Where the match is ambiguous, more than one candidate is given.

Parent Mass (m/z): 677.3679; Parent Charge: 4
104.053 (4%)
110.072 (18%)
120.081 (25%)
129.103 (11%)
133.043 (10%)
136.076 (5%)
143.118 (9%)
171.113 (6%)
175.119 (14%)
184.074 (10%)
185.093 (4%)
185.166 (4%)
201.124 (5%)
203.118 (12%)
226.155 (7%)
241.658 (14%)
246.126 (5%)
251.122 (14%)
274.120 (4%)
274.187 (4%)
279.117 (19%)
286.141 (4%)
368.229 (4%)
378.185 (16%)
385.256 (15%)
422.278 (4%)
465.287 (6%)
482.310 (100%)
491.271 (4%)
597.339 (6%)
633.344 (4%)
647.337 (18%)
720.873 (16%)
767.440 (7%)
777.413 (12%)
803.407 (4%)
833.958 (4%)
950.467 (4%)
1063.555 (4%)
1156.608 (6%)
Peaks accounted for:
ion	m/z
y1	175.119
y3	385.256
y4	482.310
y4 2+	241.658
y5	597.339
y7	767.440
b2	279.117
b3	378.185
b4	491.271
b10	1156.608
b11 2+	647.337
b12 2+	720.873
b13 2+	777.413
b14 2+	833.958
y3-NH3	368.229
y4-NH3	465.287
a2	251.122
internal-IG-CO	143.118
internal-IG	171.113
internal-PK	226.155
internal-LC(cam)-CO	246.126
internal-LC(cam)	274.120
internal-GLD	286.141
immonium M	104.053
immonium H	110.072
immonium F	120.081
immonium C(cam)	133.043
Match: FMVLPKPDDLHFLLC(cam)IGLDPPLR [firm, 99%]
Precursor error: -0.5 ppm; Matched intensity: 83%; Organism: Neurospora crassa; Stretches of unproven order: F1-M2, P5-L10, C15-I16, G17-L18, P21-L22

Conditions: Source organism: Neurospora crassa. Recorded for this sample: strain: FGSC 2489; genotype: wild type; medium: Vogel's salts, pre-grown on 2% sucrose; treatment: D-galacturonic acid + L-rhamnose; dose: 1 mM each; time: 2 minute. Proteins were cut into peptides with trypsin. MS instrument: Q Exactive.